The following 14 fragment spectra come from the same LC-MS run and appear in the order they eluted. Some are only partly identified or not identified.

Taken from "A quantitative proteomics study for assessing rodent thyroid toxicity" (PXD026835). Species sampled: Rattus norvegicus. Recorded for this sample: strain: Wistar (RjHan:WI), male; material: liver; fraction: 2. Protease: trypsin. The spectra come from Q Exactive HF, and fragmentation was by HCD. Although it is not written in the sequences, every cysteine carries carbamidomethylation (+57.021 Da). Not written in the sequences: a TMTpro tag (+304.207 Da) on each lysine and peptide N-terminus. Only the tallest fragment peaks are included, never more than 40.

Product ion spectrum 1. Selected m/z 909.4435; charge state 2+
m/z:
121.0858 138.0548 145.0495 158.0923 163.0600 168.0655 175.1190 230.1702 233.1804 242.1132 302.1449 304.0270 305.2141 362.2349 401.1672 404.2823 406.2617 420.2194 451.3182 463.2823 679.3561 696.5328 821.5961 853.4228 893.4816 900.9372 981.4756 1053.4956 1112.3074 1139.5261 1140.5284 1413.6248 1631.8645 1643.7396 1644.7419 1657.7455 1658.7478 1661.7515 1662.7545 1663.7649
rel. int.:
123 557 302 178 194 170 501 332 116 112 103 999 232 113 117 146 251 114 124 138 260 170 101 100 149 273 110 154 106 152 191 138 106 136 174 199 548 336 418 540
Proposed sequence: TGSESSQTGTSATSGR
Confidence: 0.90
Next best: none
Chemical formula: C64[13C]7H121N21[15N]2O32
Backbone bonds with an ion: 7 of 15
Measured neutral mass: 1816.872 Da
Fragment assignments:
158.0923 y1-NH3
175.1190 y1
302.1449 y3-NH3
305.2141 tag ion
406.2617 b1
420.2194 y4
463.2823 b2
679.3561 b4
853.4228 b6
981.4756 b7
1139.5261 y12
1140.5284 y12 13C

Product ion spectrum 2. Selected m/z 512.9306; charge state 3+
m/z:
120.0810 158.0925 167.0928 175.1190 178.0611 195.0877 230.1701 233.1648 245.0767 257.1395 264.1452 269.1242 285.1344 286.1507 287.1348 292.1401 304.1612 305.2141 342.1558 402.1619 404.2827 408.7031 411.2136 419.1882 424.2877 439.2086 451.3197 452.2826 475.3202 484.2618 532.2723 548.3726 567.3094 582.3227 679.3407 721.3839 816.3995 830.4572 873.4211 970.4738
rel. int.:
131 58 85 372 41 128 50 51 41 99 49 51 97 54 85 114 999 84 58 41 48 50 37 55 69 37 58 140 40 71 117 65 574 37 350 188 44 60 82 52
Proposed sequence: FDPGHFLDER
Confidence: 0.99
Next best: none
Chemical formula: C64[13C]7H102N16[15N]2O20
Backbone bonds with an ion: 9 of 9
Measured neutral mass: 1535.770 Da
Fragment assignments:
120.0810 Imm-F
158.0925 y1-NH3
167.0928 internal GH-CO
175.1190 y1
195.0877 internal GH
245.0767 internal DE
257.1395 internal HF-CO
285.1344 internal HF
286.1507 y2-H2O
287.1348 y2-NH3
292.1401 internal PGH
304.1612 y2
305.2141 tag ion
342.1558 internal GHF
402.1619 y3-NH3
408.7031 y6²⁺
419.1882 y3
424.2877 a1
439.2086 internal PGHF
452.2826 b1
532.2723 y4
567.3094 b2
679.3407 y5
721.3839 b4
816.3995 y6
873.4211 y7
970.4738 y8

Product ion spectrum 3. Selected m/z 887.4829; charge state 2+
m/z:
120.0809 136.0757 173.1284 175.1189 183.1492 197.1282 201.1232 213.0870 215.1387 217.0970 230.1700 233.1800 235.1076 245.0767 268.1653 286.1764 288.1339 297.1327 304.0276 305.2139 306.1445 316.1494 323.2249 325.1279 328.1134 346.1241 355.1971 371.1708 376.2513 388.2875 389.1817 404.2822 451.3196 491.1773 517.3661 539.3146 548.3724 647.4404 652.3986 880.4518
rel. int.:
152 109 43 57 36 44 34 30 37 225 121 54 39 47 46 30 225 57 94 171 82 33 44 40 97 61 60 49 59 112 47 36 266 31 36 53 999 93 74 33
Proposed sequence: none found
Measured neutral mass: 1772.951 Da

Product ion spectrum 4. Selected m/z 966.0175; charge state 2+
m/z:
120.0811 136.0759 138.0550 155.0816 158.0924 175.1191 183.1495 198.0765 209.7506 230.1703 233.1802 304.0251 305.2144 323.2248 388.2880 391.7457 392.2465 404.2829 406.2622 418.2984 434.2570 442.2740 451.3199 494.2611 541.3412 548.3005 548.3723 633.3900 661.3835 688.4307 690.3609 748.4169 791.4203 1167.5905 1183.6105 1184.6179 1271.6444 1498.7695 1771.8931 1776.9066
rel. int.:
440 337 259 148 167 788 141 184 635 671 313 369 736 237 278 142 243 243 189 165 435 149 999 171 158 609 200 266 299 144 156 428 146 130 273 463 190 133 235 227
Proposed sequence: ENLSPPLGECLLER
Confidence: 0.90
Next best: none
Chemical formula: C77[13C]7H140N20[15N]2O27S
Backbone bonds with an ion: 6 of 13
Measured neutral mass: 1930.020 Da
Fragment assignments:
158.0924 y1-NH3
175.1191 y1
305.2144 tag ion
406.2622 a1
434.2570 b1
494.2611 internal PPLGE
548.3005 b2
633.3900 a3
661.3835 b3
690.3609 y5
748.4169 b4
1183.6105 y10

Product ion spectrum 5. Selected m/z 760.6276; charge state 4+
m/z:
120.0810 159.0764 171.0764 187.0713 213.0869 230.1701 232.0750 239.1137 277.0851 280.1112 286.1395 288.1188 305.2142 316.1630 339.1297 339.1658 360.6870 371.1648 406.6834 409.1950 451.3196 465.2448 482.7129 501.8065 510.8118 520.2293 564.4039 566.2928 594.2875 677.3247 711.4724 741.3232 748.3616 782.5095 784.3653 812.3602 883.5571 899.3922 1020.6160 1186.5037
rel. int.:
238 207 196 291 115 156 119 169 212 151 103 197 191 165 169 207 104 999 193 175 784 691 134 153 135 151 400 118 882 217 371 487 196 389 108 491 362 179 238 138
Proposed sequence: CEM(ox)ASTGEVACFGEGIHTAFLK
Confidence: 0.99
Next best: none
Chemical formula: C119[13C]14H209N29[15N]4O41S3
Backbone bonds with an ion: 12 of 21
Measured neutral mass: 3038.481 Da
Fragment assignments:
120.0810 Imm-F
159.0764 internal AS
187.0713 internal GE
232.0750 internal AC
239.1137 internal HT
277.0851 internal EM(ox)
286.1395 internal GEV
288.1188 internal TGE
305.2142 tag ion
451.3196 y1
465.2448 b1
501.8065 y6-H2O²⁺
510.8118 y6²⁺
564.4039 y2
566.2928 a2
594.2875 b2
677.3247 b3-CH4SO
711.4724 y3
741.3232 b3
748.3616 b4-CH4SO
782.5095 y4
784.3653 a4
812.3602 b4
883.5571 y5
899.3922 b5
1020.6160 y6
1186.5037 b8

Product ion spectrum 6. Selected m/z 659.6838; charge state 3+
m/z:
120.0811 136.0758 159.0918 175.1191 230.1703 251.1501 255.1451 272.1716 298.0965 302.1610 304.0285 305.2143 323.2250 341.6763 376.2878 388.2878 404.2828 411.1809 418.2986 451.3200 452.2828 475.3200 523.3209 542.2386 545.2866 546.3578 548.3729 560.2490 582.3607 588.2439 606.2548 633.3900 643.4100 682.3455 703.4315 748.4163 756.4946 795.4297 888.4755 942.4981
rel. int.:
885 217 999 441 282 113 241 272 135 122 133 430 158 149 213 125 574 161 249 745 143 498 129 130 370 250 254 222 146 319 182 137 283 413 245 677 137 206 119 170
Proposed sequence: VAASDWTFLHCLPR
Confidence: 0.99
Next best: none
Chemical formula: C84[13C]7H138N22[15N]2O23S
Backbone bonds with an ion: 11 of 13
Measured neutral mass: 1976.030 Da
Fragment assignments:
120.0811 Imm-F
159.0918 Imm-W
175.1191 y1
251.1501 internal LH
255.1451 y2-NH3
272.1716 y2
298.0965 internal HC
305.2143 tag ion
341.6763 y5²⁺
376.2878 a1
404.2828 b1
411.1809 internal LHC
475.3200 b2
545.2866 y4
546.3578 b3
633.3900 b4
682.3455 y5
748.4163 b5
795.4297 y6
942.4981 y7

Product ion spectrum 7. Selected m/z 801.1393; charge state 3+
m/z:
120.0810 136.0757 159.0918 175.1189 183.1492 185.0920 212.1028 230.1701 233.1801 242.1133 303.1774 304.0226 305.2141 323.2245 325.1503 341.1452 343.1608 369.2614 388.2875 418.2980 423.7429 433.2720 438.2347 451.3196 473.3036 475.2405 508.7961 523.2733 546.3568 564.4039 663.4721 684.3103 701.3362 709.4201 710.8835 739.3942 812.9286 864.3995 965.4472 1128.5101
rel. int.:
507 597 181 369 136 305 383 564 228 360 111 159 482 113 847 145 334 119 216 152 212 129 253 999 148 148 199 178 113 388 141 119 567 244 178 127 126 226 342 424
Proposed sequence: not identified
Measured neutral mass: 2400.396 Da

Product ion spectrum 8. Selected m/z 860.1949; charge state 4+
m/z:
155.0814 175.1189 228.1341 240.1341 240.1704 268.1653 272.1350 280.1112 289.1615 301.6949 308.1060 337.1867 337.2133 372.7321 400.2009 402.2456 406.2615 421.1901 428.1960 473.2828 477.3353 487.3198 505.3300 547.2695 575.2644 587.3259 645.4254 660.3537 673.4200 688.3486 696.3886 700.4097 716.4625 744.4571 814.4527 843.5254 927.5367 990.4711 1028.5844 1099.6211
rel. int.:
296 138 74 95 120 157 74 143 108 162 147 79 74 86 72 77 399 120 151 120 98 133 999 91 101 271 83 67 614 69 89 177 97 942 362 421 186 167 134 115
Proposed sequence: TVPAAVPGICFLSGGM(ox)SEEDATLNLNAINR
Confidence: 0.90
Next best: none
Chemical formula: C141[13C]7H242N38[15N]2O49S2
Backbone bonds with an ion: 15 of 29
Measured neutral mass: 3436.750 Da
Fragment assignments:
155.0814 internal PG
175.1189 y1
228.1341 internal LN
240.1341 internal PAA
268.1653 internal VPA
272.1350 y2-NH3
280.1112 internal CF-CO
289.1615 y2
308.1060 internal CF
402.2456 y3
406.2615 b1
421.1901 internal ICF
428.1960 internal PGIC
473.2828 y4
477.3353 a2
487.3198 b2-H2O
505.3300 b2
575.2644 internal PGICF
587.3259 y5
645.4254 a4
673.4200 b4
688.3486 internal PGICFL
700.4097 y6
716.4625 a5
744.4571 b5
814.4527 y7
843.5254 b6
927.5367 y8
1028.5844 y9
1099.6211 y10

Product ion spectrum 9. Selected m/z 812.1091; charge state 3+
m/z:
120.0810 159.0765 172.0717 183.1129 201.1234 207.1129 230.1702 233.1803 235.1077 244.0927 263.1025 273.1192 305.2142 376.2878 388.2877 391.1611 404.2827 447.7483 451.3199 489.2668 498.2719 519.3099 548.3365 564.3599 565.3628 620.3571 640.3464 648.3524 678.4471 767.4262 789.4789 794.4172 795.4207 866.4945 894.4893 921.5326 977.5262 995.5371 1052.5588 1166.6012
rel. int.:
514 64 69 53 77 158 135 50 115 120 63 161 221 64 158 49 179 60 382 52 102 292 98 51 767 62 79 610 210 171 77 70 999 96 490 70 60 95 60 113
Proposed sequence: VDEFVTGNLSFDQINK
Confidence: 0.99
Next best: none
Chemical formula: C97[13C]14H174N22[15N]4O34
Backbone bonds with an ion: 12 of 15
Measured neutral mass: 2433.305 Da
Fragment assignments:
120.0810 Imm-F
159.0765 internal TG
172.0717 internal GN
183.1129 internal VT-H2O
201.1234 internal VT
207.1129 internal SF-CO
235.1077 internal SF
244.0927 internal DQ
263.1025 internal FD
273.1192 internal TGN
305.2142 tag ion
376.2878 a1
391.1611 internal FDQ
404.2827 b1
451.3199 y1
519.3099 b2
548.3365 y2-NH3
565.3628 y2
620.3571 a3
648.3524 b3
678.4471 y3
767.4262 a4
789.4789 y4-NH3
795.4207 b4
866.4945 a5
894.4893 b5
921.5326 y5
977.5262 b6-H2O
995.5371 b6
1052.5588 b7
1166.6012 b8

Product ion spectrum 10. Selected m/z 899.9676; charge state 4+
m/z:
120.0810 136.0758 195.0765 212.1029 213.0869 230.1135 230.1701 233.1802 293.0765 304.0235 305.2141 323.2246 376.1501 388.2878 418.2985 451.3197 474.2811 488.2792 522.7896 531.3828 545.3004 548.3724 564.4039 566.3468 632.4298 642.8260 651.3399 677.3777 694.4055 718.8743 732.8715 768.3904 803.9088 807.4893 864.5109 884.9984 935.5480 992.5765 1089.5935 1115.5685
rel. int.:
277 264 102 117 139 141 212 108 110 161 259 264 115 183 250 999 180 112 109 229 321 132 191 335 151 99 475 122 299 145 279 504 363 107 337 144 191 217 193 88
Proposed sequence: LLTM(ox)EM(ox)NPDYAAITQQMLNFAGLQDK
Confidence: 0.50
Next best: LLTM(ox)EMNPDYAAITQQM(ox)LNFAGLQDK (0.20); LLTMEM(ox)NPDYAAITQQM(ox)LNFAGLQDK (0.20)
Measured neutral mass: 3595.841 Da
Fragment assignments (first sequence):
120.0810 Imm-F
136.0758 Imm-Y
305.2141 tag ion
376.1501 internal PDY
418.2985 b1
451.3197 y1
531.3828 b2
566.3468 y2
632.4298 b3
677.3777 y3-NH3
694.4055 y3
807.4893 y4
864.5109 y5
935.5480 y6

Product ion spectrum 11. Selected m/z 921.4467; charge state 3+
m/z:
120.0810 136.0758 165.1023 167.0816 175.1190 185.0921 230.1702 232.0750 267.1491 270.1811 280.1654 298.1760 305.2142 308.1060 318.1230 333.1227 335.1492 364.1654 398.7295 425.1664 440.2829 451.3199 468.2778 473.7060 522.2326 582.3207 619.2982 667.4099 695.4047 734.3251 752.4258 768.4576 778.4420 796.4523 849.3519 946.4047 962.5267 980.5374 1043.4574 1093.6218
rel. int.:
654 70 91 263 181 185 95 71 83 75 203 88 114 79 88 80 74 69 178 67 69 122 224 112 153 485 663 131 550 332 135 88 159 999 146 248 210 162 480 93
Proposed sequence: YNLTPSIFFCATPPDDGNLCR
Confidence: 0.99
Next best: none
Chemical formula: C116[13C]7H185N29[15N]2O37S2
Backbone bonds with an ion: 13 of 20
Measured neutral mass: 2761.318 Da
Fragment assignments:
120.0810 Imm-F
136.0758 Imm-Y
167.0816 internal PS-H2O
175.1190 y1
185.0921 internal PS
232.0750 internal CA
280.1654 internal PSI-H2O
298.1760 internal PSI
305.2142 tag ion
308.1060 internal FC
318.1230 y2-NH3
333.1227 internal CAT
335.1492 y2
425.1664 internal PPDD
440.2829 a1
468.2778 b1
473.7060 y8²⁺
522.2326 y9²⁺
582.3207 b2
619.2982 y5
667.4099 a3
695.4047 b3
734.3251 y6
768.4576 a4
778.4420 b4-H2O
796.4523 b4
849.3519 y7
946.4047 y8
962.5267 b6-H2O
980.5374 b6
1043.4574 y9
1093.6218 b7

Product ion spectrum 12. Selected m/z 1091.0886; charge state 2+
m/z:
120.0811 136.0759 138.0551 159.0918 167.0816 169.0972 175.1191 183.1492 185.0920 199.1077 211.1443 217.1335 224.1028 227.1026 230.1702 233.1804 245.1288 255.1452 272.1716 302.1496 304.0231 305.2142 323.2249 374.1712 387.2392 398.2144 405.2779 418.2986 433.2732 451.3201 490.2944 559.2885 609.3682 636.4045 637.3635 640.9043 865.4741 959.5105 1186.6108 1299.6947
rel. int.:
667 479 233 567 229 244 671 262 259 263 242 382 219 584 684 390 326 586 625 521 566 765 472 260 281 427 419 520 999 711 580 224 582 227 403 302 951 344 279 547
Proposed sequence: unassigned
Measured neutral mass: 2180.163 Da

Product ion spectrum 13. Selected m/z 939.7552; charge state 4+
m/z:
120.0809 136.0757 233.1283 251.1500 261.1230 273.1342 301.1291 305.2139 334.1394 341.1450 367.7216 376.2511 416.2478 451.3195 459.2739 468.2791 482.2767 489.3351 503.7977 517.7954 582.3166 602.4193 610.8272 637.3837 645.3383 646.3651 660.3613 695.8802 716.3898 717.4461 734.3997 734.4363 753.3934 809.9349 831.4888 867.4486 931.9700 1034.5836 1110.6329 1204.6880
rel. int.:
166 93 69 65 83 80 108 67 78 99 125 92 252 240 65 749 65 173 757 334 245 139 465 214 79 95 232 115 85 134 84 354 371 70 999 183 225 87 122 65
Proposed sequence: ALIDM(ox)YAEGVADLDEIVLHYPYIPPGEK
Confidence: 0.90
Next best: none
Chemical formula: C161[13C]14H269N33[15N]4O51S
Backbone bonds with an ion: 9 of 27
Measured neutral mass: 3754.992 Da
Fragment assignments:
136.0757 Imm-Y
305.2139 tag ion
367.7216 y4²⁺
376.2511 b1
416.2478 y5²⁺
451.3195 y1
489.3351 b2
602.4193 b3
637.3837 y3
717.4461 b4
734.4363 y4
831.4888 y5
1034.5836 b7-CH4SO
1204.6880 y8

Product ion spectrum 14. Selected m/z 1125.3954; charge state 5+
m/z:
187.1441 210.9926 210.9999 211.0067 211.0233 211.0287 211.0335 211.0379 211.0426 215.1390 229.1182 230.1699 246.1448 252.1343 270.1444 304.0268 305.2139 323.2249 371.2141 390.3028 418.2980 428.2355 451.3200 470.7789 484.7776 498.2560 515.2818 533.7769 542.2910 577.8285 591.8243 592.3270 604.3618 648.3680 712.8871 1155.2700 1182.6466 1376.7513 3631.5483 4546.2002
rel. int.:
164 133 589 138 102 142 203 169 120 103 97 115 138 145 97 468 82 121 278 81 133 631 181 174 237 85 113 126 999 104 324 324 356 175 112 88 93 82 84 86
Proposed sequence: unassigned
Measured neutral mass: 5621.941 Da